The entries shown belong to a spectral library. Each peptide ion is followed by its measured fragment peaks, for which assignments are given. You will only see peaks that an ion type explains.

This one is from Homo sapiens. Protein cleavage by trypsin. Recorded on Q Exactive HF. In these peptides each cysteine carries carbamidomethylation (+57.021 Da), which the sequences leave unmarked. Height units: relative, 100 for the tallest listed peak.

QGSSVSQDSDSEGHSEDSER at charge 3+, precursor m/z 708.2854
m/z: 722.297; int: 100; ann: y6 / m/z: 391.194; int: 73; ann: y3 / m/z: 832.822; int: 69; ann: y15(2+) /
m/z: 916.375; int: 67; ann: y8 / m/z: 702.283; int: 52; ann: precursor-18(3+) / m/z: 667.758; int: 45; ann: y12(2+) /
m/z: 725.274; int: 44; ann: y13(2+) / m/z: 175.119; int: 43; ann: y1 / m/z: 566.727; int: 41; ann: y10(2+) /
m/z: 186.088; int: 39; ann: b2 / m/z: 343.124; int: 38; ann: b4-17 / m/z: 1132.453; int: 37; ann: y10 /
m/z: 216.098; int: 36; ann: SQ internal / m/z: 635.264; int: 31; ann: y5 / m/z: 1247.487; int: 31; ann: y11 /
m/z: 859.355; int: 28; ann: y7 / m/z: 1449.546; int: 26; ann: y13 / m/z: 256.092; int: 24; ann: b3-17 /
m/z: 225.099; int: 22; ann: HS internal / m/z: 159.113; int: 22; ann: SV-28 internal / m/z: 824.312; int: 22; ann: y15-17(2+) /
m/z: 780.791; int: 21; ann: y14-17(2+) / m/z: 506.221; int: 21; ann: y4 / m/z: 158.093; int: 21; ann: a2 /
m/z: 187.108; int: 21; ann: SV internal / m/z: 273.119; int: 21; ann: b3 / m/z: 168.077; int: 20; ann: b2-18 /
m/z: 430.186; int: 20; ann: y7(2+) / m/z: 169.061; int: 19; ann: b2-17 / m/z: 342.140; int: 19; ann: b4-18 /
m/z: 823.815; int: 19; ann: y15-18(2+) / m/z: 458.695; int: 19; ann: y8(2+) / m/z: 529.226; int: 17; ann: b6-17 /
m/z: 658.753; int: 17; ann: y12-18(2+) / m/z: 624.245; int: 17; ann: y11(2+) / m/z: 331.126; int: 16; ann: SQD internal /
m/z: 1045.430; int: 16; ann: y9 / m/z: 441.213; int: 16; ann: b5-18 / m/z: 195.089; int: 16; ann: GH internal /
m/z: 1334.513; int: 15; ann: y12 / m/z: 324.131; int: 15; ann: EGH internal / m/z: 442.194; int: 14; ann: b5-17 /
m/z: 771.325; int: 13; ann: b8-18 / m/z: 973.393; int: 13; ann: b10-18 / m/z: 255.109; int: 11; ann: b3-18 /
m/z: 882.351; int: 11; ann: y16(2+) / m/z: 960.372; int: 10; ann: y18-18(2+) / m/z: 167.094; int: 10; ann: GH-28 internal
Match probability: 99%

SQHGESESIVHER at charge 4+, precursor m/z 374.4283
m/z: 441.220; int: 100; ann: y3 / m/z: 540.289; int: 88; ann: y4 / m/z: 110.071; int: 50; ann: H immonium /
m/z: 173.128; int: 40; ann: SI-28 internal / m/z: 175.119; int: 32; ann: y1 / m/z: 304.161; int: 31; ann: y2 /
m/z: 249.098; int: 24; ann: HE-18 internal / m/z: 740.406; int: 22; ann: y6 / m/z: 217.082; int: 17; ann: ES internal /
m/z: 189.087; int: 17; ann: ES-28 internal / m/z: 221.114; int: 14; ann: y3(2+) / m/z: 270.648; int: 13; ann: y4(2+) /
m/z: 201.123; int: 13; ann: SI internal / m/z: 370.706; int: 13; ann: y6(2+) / m/z: 653.372; int: 13; ann: y5 /
m/z: 199.071; int: 10; ann: b2-17 / m/z: 306.119; int: 9; ann: HGE-18 internal / m/z: 539.220; int: 8; ann: b5 /
m/z: 426.222; int: 7; ann: y7-18(2+) / m/z: 335.145; int: 7; ann: b3-18 / m/z: 424.193; int: 7; ann: y3-17 /
m/z: 237.134; int: 7; ann: VH internal / m/z: 286.102; int: 6; ann: SES-18 internal / m/z: 304.113; int: 6; ann: SES internal /
m/z: 195.088; int: 6; ann: HG internal / m/z: 353.155; int: 6; ann: b3 / m/z: 187.071; int: 6; ann: GE internal /
m/z: 522.198; int: 6; ann: b5-17 / m/z: 323.145; int: 5; ann: QHG internal / m/z: 738.271; int: 5; ann: b7-17 /
m/z: 609.230; int: 5; ann: b6-17 / m/z: 159.076; int: 5; ann: GE-28 internal / m/z: 410.178; int: 5; ann: b4 /
m/z: 393.150; int: 5; ann: b4-17 / m/z: 267.108; int: 4; ann: HE internal / m/z: 324.129; int: 4; ann: HGE internal /
m/z: 737.282; int: 4; ann: b7-18 / m/z: 523.263; int: 4; ann: y4-17 / m/z: 626.252; int: 4; ann: b6 /
m/z: 478.742; int: 4; ann: y8(2+) / m/z: 824.311; int: 4; ann: b8-18 / m/z: 608.241; int: 4; ann: b6-18 /
m/z: 327.190; int: 4; ann: y5(2+) / m/z: 956.473; int: 3; ann: y8 / m/z: 266.125; int: 3; ann: QH internal /
m/z: 755.300; int: 3; ann: b7 / m/z: 521.210; int: 3; ann: b5-18 / m/z: 177.082; int: 3; ann: b3(2+) /
m/z: 842.324; int: 2; ann: b8 / m/z: 287.133; int: 2; ann: y2-17 / m/z: 411.164; int: 2; ann: HGES internal /
m/z: 392.168; int: 2; ann: b4-18 / m/z: 216.098; int: 2; ann: b2 / m/z: 511.226; int: 2; ann: a5 /
m/z: 112.087; int: 2; ann: R-17 immonium / m/z: 427.208; int: 2; ann: y11(3+)
Match probability: 90%
Competing matches: QSHGESESIVHER (prob. 5%)

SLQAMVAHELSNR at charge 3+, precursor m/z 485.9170
m/z: 183.112; int: 100; ann: b2-18 / m/z: 173.128; int: 79; ann: a2 / m/z: 101.071; int: 49; ann: Q immonium /
m/z: 102.055; int: 36; ann: E immonium / m/z: 201.123; int: 27; ann: b2 / m/z: 175.118; int: 25; ann: y1 /
m/z: 564.283; int: 24; ann: y10(2+) / m/z: 619.801; int: 23; ann: y11-17(2+) / m/z: 110.071; int: 21; ann: H immonium /
m/z: 826.414; int: 17; ann: y7 / m/z: 618.318; int: 16; ann: y5 / m/z: 378.192; int: 15; ann: y6(2+) /
m/z: 463.244; int: 13; ann: y8(2+) / m/z: 528.763; int: 12; ann: y9(2+) / m/z: 619.310; int: 11; ann: y11-18(2+) /
m/z: 489.276; int: 11; ann: y4 / m/z: 755.374; int: 10; ann: y6
Match probability: 99%

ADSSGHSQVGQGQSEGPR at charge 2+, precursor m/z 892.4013
m/z: 915.427; int: 100; ann: y9 / m/z: 1229.586; int: 78; ann: y12 / m/z: 883.396; int: 70; ann: precursor-18(2+) /
m/z: 799.369; int: 54; ann: y16(2+) / m/z: 1014.495; int: 44; ann: y10 / m/z: 555.215; int: 44; ann: b6 /
m/z: 869.375; int: 41; ann: b9 / m/z: 1142.556; int: 36; ann: y11 / m/z: 329.193; int: 35; ann: y3 /
m/z: 527.221; int: 32; ann: a6 / m/z: 683.826; int: 32; ann: y13(2+) / m/z: 730.348; int: 31; ann: y7 /
m/z: 770.305; int: 29; ann: b8 / m/z: 642.248; int: 24; ann: b7 / m/z: 712.336; int: 18; ann: y14(2+) /
m/z: 752.295; int: 15; ann: b8-18 / m/z: 545.268; int: 14; ann: y5 / m/z: 1054.454; int: 13; ann: b11 /
m/z: 755.851; int: 12; ann: y15(2+) / m/z: 790.364; int: 12; ann: y16-18(2+) / m/z: 858.405; int: 11; ann: y8 /
m/z: 841.379; int: 10; ann: y8-17 / m/z: 1455.614; int: 8; ann: b15 / m/z: 926.397; int: 8; ann: b10 /
m/z: 851.365; int: 7; ann: b9-18 / m/z: 624.239; int: 7; ann: b7-18 / m/z: 674.823; int: 7; ann: y13-18(2+) /
m/z: 272.171; int: 6; ann: y2 / m/z: 1212.569; int: 6; ann: y12-17 / m/z: 856.882; int: 6; ann: y17(2+) /
m/z: 1239.536; int: 6; ann: b13 / m/z: 1125.528; int: 6; ann: y11-17 / m/z: 614.252; int: 6; ann: a7 /
m/z: 458.236; int: 6; ann: y4 / m/z: 175.119; int: 5; ann: y1 / m/z: 1211.572; int: 5; ann: y12-18 /
m/z: 673.325; int: 5; ann: y6 / m/z: 369.151; int: 5; ann: SSGH internal / m/z: 537.203; int: 5; ann: b6-18 /
m/z: 1366.657; int: 5; ann: y13 / m/z: 312.166; int: 5; ann: y3-17 / m/z: 1423.663; int: 4; ann: y14 /
m/z: 898.401; int: 4; ann: y9-17 / m/z: 195.088; int: 4; ann: GH internal / m/z: 1111.469; int: 4; ann: b12 /
m/z: 225.098; int: 3; ann: HS internal / m/z: 1512.634; int: 3; ann: b16 / m/z: 703.827; int: 3; ann: y14-17(2+) /
m/z: 282.120; int: 3; ann: SGH internal / m/z: 848.373; int: 3; ann: y17-17(2+) / m/z: 703.335; int: 3; ann: y14-18(2+) /
m/z: 167.093; int: 2; ann: GH-28 internal / m/z: 746.849; int: 2; ann: y15-18(2+) / m/z: 1437.595; int: 2; ann: b15-18 /
m/z: 255.145; int: 2; ann: y2-17 / m/z: 1124.538; int: 2; ann: y11-18 / m/z: 997.469; int: 2; ann: y10-17 /
m/z: 343.124; int: 2; ann: b4-18 / m/z: 187.072; int: 2; ann: b2 / m/z: 1326.556; int: 2; ann: b14 /
m/z: 1036.444; int: 2; ann: b11-18 / m/z: 274.104; int: 2; ann: b3 / m/z: 452.224; int: 2; ann: HSQV internal /
m/z: 400.145; int: 2; ann: b5-18 / m/z: 655.313; int: 2; ann: y6-18 / m/z: 908.390; int: 2; ann: b10-18 /
m/z: 353.155; int: 2; ann: HSQ internal / m/z: 264.109; int: 2; ann: SGH-18 internal
Match probability: 99%

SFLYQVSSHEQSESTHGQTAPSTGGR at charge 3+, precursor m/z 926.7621
m/z: 1021.453; int: 100; ann: y20(2+)+i / m/z: 235.107; int: 71; ann: b2 / m/z: 348.191; int: 66; ann: b3 /
m/z: 1020.954; int: 62; ann: y20(2+) / m/z: 1070.986; int: 56; ann: y21(2+)+i / m/z: 931.460; int: 51; ann: y10 /
m/z: 574.294; int: 48; ann: y6 / m/z: 207.113; int: 36; ann: a2 / m/z: 1135.018; int: 35; ann: y22(2+)+i /
m/z: 1070.490; int: 34; ann: y21(2+) / m/z: 977.937; int: 32; ann: y19(2+)+i / m/z: 1126.002; int: 25; ann: y22-17(2+) /
m/z: 746.383; int: 24; ann: y8 / m/z: 977.433; int: 22; ann: y19(2+) / m/z: 534.762; int: 21; ann: y11(2+) /
m/z: 921.090; int: 21; ann: precursor-17(3+) / m/z: 645.332; int: 20; ann: y7 / m/z: 1134.512; int: 17; ann: y22(2+) /
m/z: 292.129; int: 17; ann: YQ internal / m/z: 874.437; int: 16; ann: y9 / m/z: 933.920; int: 15; ann: y18(2+) /
m/z: 1012.451; int: 13; ann: y20-17(2+) / m/z: 865.389; int: 13; ann: y17(2+) / m/z: 1273.082; int: 12; ann: y24(2+)+i /
m/z: 511.259; int: 11; ann: b4 / m/z: 915.411; int: 11; ann: b16-18(2+) / m/z: 405.214; int: 10; ann: LYQ internal /
m/z: 738.382; int: 10; ann: b6 / m/z: 639.318; int: 9; ann: b5 / m/z: 1238.579; int: 9; ann: y13-18 /
m/z: 1256.598; int: 9; ann: y13 / m/z: 1061.976; int: 9; ann: y21-17(2+) / m/z: 924.907; int: 9; ann: y18-18(2+) /
m/z: 1693.747; int: 8; ann: b15-17 / m/z: 483.262; int: 8; ann: a4 / m/z: 848.725; int: 8; ann: y24(3+) /
m/z: 629.306; int: 8; ann: y13(2+)+i / m/z: 1207.546; int: 7; ann: y23-17(2+) / m/z: 1058.973; int: 7; ann: b19-17(2+) /
m/z: 628.805; int: 7; ann: y13(2+) / m/z: 1472.685; int: 7; ann: y15 / m/z: 736.841; int: 6; ann: y15(2+) /
m/z: 1272.587; int: 6; ann: y24(2+) / m/z: 1011.957; int: 6; ann: y20-18(2+) / m/z: 1094.492; int: 6; ann: b20-17(2+) /
m/z: 1061.479; int: 6; ann: y21-18(2+) / m/z: 277.155; int: 6; ann: LY internal
Match probability: 99%